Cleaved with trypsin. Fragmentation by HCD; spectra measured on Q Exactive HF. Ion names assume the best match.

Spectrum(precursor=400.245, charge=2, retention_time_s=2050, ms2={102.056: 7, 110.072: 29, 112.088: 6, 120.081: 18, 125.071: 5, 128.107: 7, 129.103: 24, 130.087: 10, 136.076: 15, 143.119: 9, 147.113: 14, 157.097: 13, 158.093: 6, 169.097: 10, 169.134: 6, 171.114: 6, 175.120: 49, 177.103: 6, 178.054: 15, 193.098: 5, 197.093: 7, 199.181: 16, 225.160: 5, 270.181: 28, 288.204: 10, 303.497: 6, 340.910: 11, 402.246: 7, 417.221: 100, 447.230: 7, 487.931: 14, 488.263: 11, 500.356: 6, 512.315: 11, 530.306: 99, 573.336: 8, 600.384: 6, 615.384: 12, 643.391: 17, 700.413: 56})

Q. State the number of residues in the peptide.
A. It contains 8 residues.

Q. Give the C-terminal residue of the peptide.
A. Arginine (R).

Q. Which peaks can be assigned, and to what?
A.
175.12: y1 +R
417.22: y4 +GQG
530.31: y5 +I
643.39: y6 +I
700.41: y7 +G
157.10: b2 +VG
270.18: b3 +I
158.09: y1-NH3
129.10: a2
143.12: GI-CO internal
171.11: GI internal
112.09: immonium R-NH3

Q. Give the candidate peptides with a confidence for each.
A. VGIIGQGR
Confidence: very high, 99%
Other candidates: none close

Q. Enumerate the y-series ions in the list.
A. y1, y4, y5, y6 and y7.

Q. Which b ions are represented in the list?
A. b2 and b3.

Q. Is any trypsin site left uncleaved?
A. Zero missed sites.

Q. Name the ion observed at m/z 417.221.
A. m/z 417.221: y4, the last 4 residues (GQGR), charge 1+.